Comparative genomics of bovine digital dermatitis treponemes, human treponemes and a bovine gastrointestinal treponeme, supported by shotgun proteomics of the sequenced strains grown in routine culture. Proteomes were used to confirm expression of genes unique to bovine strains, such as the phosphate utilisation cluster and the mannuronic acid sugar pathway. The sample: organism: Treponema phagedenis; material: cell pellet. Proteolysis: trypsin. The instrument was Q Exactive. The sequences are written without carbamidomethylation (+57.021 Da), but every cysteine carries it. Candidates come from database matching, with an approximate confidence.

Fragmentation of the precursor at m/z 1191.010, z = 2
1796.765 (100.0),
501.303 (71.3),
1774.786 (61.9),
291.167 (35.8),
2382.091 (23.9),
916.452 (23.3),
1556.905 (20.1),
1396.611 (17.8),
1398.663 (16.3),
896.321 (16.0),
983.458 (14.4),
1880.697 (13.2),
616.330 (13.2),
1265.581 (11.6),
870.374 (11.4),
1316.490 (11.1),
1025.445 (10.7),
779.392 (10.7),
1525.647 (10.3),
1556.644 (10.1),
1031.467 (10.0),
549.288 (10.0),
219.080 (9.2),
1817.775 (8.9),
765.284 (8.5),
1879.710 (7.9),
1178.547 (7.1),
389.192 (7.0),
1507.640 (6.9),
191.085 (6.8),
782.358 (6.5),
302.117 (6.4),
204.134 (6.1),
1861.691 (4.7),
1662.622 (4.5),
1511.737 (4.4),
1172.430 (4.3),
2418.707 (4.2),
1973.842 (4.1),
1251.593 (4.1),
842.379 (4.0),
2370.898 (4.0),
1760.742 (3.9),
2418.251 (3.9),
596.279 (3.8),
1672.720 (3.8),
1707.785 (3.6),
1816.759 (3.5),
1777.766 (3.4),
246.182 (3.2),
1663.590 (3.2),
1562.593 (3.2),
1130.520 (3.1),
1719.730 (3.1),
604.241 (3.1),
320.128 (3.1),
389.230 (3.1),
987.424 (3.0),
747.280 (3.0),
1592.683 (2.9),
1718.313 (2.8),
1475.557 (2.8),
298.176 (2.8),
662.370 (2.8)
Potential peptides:
* SMTSGTGSFEMSFDHYDPISGK: 99%
Modified residues: none
Chemical formula: C102H149N25O37S2
Monoisotopic mass: 2379.9988 Da
Share of listed intensity explained: 38%
Marked peaks: y5 501.303, y3 291.167, y8 916.452, y12 1396.611, b17 1880.697, y6 616.330, y11 1265.581, y7 779.392, y13 1525.647, y9 1031.467, b2 219.080, y10 1178.547, y13-H2O 1507.640, a2 191.085, b3-H2O 302.117, y2 204.134, y14 1672.720, b7-H2O 604.241, b3 320.128, int(PIS) 298.176
Looks chimeric with: GFVQDDAHIFCTEAQISSEVK/2 at m/z 1191.06, with y2 246.182, y5 549.288, y6 662.370, b8 870.374, b9 983.458, b10 1130.520, y11 1251.593, y12 1398.663, y13 1511.737